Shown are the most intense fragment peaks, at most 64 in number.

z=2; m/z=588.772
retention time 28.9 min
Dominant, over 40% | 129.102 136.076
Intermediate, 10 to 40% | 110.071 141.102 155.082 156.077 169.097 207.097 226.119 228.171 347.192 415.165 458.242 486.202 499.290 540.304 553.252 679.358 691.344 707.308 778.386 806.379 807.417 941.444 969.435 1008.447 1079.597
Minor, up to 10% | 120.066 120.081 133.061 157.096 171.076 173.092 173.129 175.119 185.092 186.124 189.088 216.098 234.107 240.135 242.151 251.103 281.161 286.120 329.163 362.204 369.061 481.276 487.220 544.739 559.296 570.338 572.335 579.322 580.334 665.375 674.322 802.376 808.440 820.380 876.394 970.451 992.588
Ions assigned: 133.061 -> y1 +N, 234.107 -> y2 +T, 362.204 -> y3 +K, 691.344 -> y6 +PTM, 820.380 -> y7 +E, 1008.447 -> y9 +GM, 553.252 -> y10^2+ +P, 169.097 -> b2 +AP, 226.119 -> b3 +G, 486.202 -> b5 +ME, 216.098 -> y2-H2O, 674.322 -> y6-NH3, 802.376 -> y7-H2O, 544.739 -> y10-NH3^2+, 141.102 -> a2, 286.120 -> int. PGM, 415.165 -> int. PGME, 458.242 -> int. PTMK
Rank 1: APGMEPTMKTN
Match confidence: high
Close rivals: -
PTMs: none | Molecular formula: C48H81N13O17S2 | Calculated monoisotopic mass: 1175.5315 Da | Matched intensity: 26% | Bonds covered: 8 of 10 | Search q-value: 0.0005 | Protein: CCR4-NOT transcription complex subunit 2 (CNOT2, Q9NZN8) | Taxon: Homo sapiens | Measured neutral mass: 1175.529 Da

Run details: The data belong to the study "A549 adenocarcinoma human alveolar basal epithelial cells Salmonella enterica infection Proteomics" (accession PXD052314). Organisms in this study: Escherichia coli and Homo sapiens. Sample conditions: strain: A549; material: cells. Protease digestion: not performed. For these measurements the instrument was Orbitrap Exploris 480 and fragmentation was done by HCD.